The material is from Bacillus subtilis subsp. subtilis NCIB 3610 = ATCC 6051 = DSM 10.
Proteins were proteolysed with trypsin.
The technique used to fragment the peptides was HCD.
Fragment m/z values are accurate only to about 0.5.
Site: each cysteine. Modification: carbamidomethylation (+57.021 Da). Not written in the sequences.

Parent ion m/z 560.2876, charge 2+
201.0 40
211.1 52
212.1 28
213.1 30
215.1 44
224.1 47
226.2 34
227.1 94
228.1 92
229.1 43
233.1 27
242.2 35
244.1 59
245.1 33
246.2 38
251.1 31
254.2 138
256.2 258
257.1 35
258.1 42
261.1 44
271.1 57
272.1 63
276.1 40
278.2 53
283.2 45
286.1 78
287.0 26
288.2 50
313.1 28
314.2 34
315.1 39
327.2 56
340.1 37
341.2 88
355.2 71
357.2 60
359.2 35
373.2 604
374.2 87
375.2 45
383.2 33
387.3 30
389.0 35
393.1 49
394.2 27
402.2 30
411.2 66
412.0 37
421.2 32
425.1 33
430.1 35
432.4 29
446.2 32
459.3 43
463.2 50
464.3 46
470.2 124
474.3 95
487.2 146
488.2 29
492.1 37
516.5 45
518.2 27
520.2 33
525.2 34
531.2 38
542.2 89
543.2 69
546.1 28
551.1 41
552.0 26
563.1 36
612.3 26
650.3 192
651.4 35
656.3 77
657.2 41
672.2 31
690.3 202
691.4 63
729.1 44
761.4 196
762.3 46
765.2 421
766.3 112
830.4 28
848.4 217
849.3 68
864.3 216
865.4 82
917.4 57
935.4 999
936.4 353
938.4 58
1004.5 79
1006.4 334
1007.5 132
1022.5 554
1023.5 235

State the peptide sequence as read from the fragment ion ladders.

From precursor m/z 560.2876 and charge 2+, the neutral mass comes to 1118.561 Da.

y ions: C-terminus first, starting mass water plus a proton (19.018):
y2 276.1: +257.1 = a gap that may be A + W, or C(+57.02) + P, or E + K/Q, or R + T (this step gives no order)
y3 373.2: +97.1 = P
y4 487.2: +114.0 = N
y5 650.3: +163.1 = Y
y6 765.2: +114.9 = D
y7 864.3: +99.1 = V
y8 935.4: +71.1 = A
y9 1006.4: +71.0 = A
Last y ion to whole peptide (MH+): 113.2 = L/I

b ladder (N-terminus first), start = proton (1.007):
b 256.2: +255.2 = a gap that may be R + V (this step gives no order)
b 470.2: +214.0 = a gap that may be D + V, or L/I + T (this step gives no order)

These steps get as far as LAAVDYNP[257.1 Da], leaving the gaps open. L is written for L/I.

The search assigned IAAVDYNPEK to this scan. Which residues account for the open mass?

- EK: calculated 257.138, observed 257.1
Total: 1118.561 Da calculated, 1118.561 Da from the precursor.

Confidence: 99%
Ion assignments: {"y2": 276.1, "y3": 373.2, "y4": 487.2, "y5": 650.3, "y6": 765.2, "y7": 864.3, "y8": 935.4, "y9": 1006.4, "b3": 256.2, "b5": 470.2, "y2-H2O": 258.1, "y8-H2O": 917.4, "a4": 327.2, "y3 isotope": 374.2, "y4 isotope": 488.2, "y5 isotope": 651.4, "y6 isotope": 766.3, "y7 isotope": 865.4, "y8 isotope": 936.4, "y9 isotope": 1007.5}